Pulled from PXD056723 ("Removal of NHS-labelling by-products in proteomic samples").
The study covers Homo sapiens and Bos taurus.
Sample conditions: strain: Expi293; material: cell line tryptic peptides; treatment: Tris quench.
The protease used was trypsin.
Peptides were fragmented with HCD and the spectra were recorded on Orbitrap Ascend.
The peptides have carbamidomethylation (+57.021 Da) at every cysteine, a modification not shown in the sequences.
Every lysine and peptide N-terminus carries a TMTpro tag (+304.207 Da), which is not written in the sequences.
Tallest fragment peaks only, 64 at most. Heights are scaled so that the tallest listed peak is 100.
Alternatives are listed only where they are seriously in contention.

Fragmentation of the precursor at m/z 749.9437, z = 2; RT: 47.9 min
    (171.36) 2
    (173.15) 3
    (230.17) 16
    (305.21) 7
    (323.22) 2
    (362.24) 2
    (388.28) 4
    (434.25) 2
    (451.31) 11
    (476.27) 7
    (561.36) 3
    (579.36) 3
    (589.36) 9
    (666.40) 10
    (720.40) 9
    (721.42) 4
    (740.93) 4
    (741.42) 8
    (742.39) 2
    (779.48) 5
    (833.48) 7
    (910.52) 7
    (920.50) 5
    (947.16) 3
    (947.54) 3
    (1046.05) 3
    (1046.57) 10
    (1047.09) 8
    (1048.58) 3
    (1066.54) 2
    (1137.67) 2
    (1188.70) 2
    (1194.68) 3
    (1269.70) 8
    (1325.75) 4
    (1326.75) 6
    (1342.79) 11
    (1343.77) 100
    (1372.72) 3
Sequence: GNIMLSQK
Match probability: 0.99
PTMs: only the fixed ones | Molecular formula: C53[13C]14H117N13[15N]4O18S | Mass error: -7.1 ppm | Cleavages seen: 7 of 7 | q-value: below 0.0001 | From protein: Peroxisomal multifunctional enzyme type 2 (HSD17B4, P51659) | Residues: 718-725 | Species: Homo sapiens | Precursor neutral mass: 1497.873 Da | Residues the ladder does not order: none
Ions assigned: 305.21 -> intact tag; 362.24 -> b1; 451.31 -> y1; 476.27 -> b2; 561.36 -> a3; 589.36 -> b3; 666.40 -> y3; 720.40 -> b4; 740.93 -> precursor-H2O++; 741.42 -> precursor-NH3++; 779.48 -> y4; 833.48 -> b5; 910.52 -> y5; 920.50 -> b6; 1048.58 -> b7; 1137.67 -> y7